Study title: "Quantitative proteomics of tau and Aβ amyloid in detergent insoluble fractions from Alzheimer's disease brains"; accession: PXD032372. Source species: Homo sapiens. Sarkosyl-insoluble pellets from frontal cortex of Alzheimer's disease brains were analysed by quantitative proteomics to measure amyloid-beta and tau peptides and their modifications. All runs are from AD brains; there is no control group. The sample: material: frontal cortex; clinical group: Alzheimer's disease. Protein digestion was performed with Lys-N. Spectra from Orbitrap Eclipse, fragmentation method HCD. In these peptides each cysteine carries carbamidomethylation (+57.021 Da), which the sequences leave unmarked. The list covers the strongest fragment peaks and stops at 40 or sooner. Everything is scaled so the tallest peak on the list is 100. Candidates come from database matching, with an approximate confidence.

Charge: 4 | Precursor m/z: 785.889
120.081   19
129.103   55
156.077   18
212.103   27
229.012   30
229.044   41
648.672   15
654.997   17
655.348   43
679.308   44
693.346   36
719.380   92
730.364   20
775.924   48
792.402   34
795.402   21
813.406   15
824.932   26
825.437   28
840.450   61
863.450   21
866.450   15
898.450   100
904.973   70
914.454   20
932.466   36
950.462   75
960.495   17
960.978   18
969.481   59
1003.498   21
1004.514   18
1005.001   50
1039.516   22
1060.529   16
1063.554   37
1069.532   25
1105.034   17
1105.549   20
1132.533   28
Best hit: KTELEETTAEAEEEIQALTAHRDEIQR (0.90)
PTMs: none | Molecular formula: C130H214N38O52 | Calculated monoisotopic mass: 3139.5269 Da | Cleavages seen: 10 of 26 | Source protein: Citron Rho-interacting kinase (CIT, O14578) | Position in protein: 908-934 | Measured neutral mass: 3139.527 Da
Ions assigned:
120.081   19 (?)
129.103   55 (?)
156.077   18 (?)
212.103   27 (?)
229.012   30 (?)
229.044   41 (?)
648.672   15 (?)
654.997   17 (?)
655.348   43 (y11²⁺)
679.308   44 (?)
693.346   36 (?)
719.380   92 (y12²⁺)
730.364   20 (b6)
775.924   48 (y13²⁺)
792.402   34 (?)
795.402   21 (?)
813.406   15 (b7-H2O)
824.932   26 (?)
825.437   28 (?)
840.450   61 (y14²⁺)
863.450   21 (?)
866.450   15 (?)
898.450   100 (?)
904.973   70 (y15²⁺)
914.454   20 (b8-H2O)
932.466   36 (b8)
950.462   75 (?)
960.495   17 (y16-H2O²⁺)
960.978   18 (y16-NH3²⁺)
969.481   59 (y16²⁺)
1003.498   21 (b9)
1004.514   18 (?)
1005.001   50 (y17²⁺)
1039.516   22 (?)
1060.529   16 (y18-H2O²⁺)
1063.554   37 (?)
1069.532   25 (y18²⁺)
1105.034   17 (y19²⁺)
1105.549   20 (?)
1132.533   28 (b10)